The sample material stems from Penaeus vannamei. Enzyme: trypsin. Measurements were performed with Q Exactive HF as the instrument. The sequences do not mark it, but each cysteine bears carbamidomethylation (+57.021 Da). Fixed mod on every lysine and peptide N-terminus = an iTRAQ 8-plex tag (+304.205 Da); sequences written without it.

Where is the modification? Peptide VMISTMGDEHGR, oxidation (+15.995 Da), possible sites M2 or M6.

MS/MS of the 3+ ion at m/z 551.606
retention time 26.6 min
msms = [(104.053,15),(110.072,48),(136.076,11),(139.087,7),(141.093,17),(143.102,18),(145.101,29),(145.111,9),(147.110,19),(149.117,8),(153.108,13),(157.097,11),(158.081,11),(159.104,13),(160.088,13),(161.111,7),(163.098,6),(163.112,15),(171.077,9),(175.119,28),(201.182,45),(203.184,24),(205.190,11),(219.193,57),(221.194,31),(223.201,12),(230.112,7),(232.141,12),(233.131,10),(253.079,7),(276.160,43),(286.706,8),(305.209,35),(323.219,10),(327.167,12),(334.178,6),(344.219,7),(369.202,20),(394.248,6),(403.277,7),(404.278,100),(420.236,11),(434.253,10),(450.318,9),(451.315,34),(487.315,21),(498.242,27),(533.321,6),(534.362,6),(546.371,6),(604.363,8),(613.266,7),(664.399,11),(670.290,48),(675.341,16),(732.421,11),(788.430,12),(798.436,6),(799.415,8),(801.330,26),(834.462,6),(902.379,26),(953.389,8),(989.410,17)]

The site turns out to be M2: VM[Oxidation]ISTMGDEHGR. y7 at 801.330, y8 at 902.379 and y9 at 989.410 can be matched with the modification on M2, but not with it on M6.

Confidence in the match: very strong
Fragment ions: 104.053 (M immonium), 110.072 (H immonium), 175.119 (y1), 232.141 (y2), 369.202 (y3), 404.278 (b1), 487.315 (b2-CH4SO), 498.242 (y4), 613.266 (y5), 664.399 (b3), 670.290 (y6), 801.330 (y7), 834.462 (b5-H2O), 902.379 (y8), 989.410 (y9)